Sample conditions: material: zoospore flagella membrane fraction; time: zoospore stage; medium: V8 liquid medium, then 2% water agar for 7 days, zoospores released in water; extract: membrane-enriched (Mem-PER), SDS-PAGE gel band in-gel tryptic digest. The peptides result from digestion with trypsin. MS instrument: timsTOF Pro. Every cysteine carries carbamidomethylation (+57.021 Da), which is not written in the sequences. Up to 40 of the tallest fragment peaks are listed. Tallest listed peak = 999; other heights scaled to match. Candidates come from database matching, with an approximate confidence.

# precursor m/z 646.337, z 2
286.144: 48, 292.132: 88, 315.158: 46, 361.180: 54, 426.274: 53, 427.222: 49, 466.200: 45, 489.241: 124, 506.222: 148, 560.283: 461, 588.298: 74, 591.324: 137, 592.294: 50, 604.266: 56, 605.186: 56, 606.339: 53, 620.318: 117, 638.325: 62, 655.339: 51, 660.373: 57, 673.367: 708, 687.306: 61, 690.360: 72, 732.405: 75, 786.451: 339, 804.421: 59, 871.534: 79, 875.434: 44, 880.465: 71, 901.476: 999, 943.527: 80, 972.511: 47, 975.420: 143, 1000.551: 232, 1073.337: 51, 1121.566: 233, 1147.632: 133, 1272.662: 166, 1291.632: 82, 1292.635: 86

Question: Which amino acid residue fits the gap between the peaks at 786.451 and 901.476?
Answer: The separation is 115.025, consistent with aspartate (D) at residue mass 115.027.

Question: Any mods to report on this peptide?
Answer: No, nothing to report.

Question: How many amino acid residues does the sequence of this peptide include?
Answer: The peptide has 12 residues.

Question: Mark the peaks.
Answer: 361.18: y3 | 489.24: y4 | 560.28: y5 | 673.37: y6 | 786.45: y7 | 901.48: y8 | 1000.55: y9 | 1147.63: y10 | 292.13: b3 | 506.22: b5 | 732.41: b7 | 426.27: int(LLAQ)

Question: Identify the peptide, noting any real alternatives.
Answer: SGFVDLLAQDAR, 99%

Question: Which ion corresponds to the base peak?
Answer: At m/z 901.476 the ion is y8, which denotes the last 8 residues (DLLAQDAR), charge 1+.